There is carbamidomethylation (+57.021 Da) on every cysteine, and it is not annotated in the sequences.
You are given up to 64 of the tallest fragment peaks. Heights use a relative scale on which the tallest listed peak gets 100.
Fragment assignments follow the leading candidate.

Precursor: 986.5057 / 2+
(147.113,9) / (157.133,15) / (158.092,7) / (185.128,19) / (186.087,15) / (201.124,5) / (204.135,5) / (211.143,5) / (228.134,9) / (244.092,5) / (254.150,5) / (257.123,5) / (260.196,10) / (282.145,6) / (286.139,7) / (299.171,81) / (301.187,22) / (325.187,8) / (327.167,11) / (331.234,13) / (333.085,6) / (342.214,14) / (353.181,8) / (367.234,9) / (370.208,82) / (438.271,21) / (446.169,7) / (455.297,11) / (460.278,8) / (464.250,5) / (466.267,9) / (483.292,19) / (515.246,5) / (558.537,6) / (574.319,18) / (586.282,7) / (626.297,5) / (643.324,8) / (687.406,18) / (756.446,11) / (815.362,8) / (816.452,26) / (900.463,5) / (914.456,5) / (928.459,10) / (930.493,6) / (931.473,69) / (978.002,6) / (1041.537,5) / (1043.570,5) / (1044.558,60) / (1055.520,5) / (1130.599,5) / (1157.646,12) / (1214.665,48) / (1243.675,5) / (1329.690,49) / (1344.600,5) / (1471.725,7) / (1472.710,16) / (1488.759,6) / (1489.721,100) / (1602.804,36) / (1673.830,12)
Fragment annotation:
147.113	y1
157.133	a2
158.092	int(NA-CO)
185.128	b2
186.087	int(NA)
228.134	int(LN)
244.092	int(NQ[+0.9840])
260.196	y2
282.145	b3-NH3
286.139	int(DGL)
299.171	b3
331.234	y3
333.085	int(CDG)
342.214	a4
353.181	b4-NH3
370.208	b4
446.169	int(LCDG)
455.297	a5
460.278	y4
466.267	b5-NH3
483.292	b5
574.319	y5
626.297	b6-NH3
643.324	b6
687.406	y6
816.452	y7
900.463	a9
928.459	b9
931.473	y8
978.002	parent-NH3++
1041.537	b10
1044.558	y9
1157.646	y10
1214.665	y11
1329.690	y12
1489.721	y13
1602.804	y14
1673.830	y15
Candidate: ALNALCDGLIDELNQ[+0.9840]ALK (probable)
Modified residues: deamidation on Q15 | Intensity explained: 81% | Order not shown by the fragments: A1-L2

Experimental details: The biological material was derived from Homo sapiens. Sample details: strain: NB4; material: cells; medium: RPMI-1640; method: label-free nanoLC-MS/MS, Q Exactive, Top10 HCD. Peptides were produced with trypsin as the protease. The fragmentation method was HCD.